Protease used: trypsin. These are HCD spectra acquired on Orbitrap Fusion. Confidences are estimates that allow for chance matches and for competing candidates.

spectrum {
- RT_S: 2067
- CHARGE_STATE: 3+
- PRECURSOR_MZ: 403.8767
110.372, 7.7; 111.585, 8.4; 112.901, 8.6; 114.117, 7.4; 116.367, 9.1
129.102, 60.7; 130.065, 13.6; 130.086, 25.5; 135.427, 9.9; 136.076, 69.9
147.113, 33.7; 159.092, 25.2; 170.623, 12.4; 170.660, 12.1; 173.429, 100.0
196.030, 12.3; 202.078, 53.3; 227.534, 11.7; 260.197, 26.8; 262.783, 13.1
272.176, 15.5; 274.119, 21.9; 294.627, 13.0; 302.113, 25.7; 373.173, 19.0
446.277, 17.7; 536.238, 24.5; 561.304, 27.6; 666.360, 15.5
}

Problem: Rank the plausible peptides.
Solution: YKEDLDWLK
P(correct): 99%
Not ruled out: none

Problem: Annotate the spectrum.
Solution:
imm Y 136.076
y1-H2O 129.102
y1 147.113
y4 561.304
y2 260.197
y1-NH3 130.086
imm W 159.092
b4 536.238
int(KED) 373.173
y3 446.277

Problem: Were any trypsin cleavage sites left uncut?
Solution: 1 missed: after K2.